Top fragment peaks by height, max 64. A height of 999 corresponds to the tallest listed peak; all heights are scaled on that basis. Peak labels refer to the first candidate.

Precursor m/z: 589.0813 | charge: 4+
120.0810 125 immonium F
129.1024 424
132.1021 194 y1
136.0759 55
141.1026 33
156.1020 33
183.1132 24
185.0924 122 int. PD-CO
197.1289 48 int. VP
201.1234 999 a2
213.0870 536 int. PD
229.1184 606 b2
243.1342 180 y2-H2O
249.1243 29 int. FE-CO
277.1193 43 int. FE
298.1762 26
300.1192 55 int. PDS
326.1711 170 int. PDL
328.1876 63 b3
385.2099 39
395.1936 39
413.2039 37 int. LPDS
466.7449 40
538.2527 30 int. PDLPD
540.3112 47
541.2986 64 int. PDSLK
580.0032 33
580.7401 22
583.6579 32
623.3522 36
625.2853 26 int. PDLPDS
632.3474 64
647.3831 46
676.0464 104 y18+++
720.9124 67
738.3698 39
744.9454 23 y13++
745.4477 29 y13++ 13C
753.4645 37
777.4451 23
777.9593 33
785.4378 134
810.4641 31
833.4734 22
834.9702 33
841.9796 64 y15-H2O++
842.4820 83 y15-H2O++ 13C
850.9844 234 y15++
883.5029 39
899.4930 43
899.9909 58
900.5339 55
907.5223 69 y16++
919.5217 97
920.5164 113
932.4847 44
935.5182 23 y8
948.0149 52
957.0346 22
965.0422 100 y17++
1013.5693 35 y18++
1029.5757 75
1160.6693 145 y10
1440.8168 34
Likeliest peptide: DIVPDLPDSLKPKLKSQAFEL
ID confidence: 90%
Modifications: none
Monoisotopic mass: 2352.2941 Da
Precursor mass error: +0.9 ppm
Backbone bonds with an ion: 9 of 20
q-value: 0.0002
Neutral mass: 2352.296 Da
Order not shown by the fragments: D1-I2, P7-D8, S9-K11, P12-K13, L14-E20

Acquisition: Digestion protease: Asp-N. Note that the data were acquired on Orbitrap Exploris 480 with HCD fragmentation.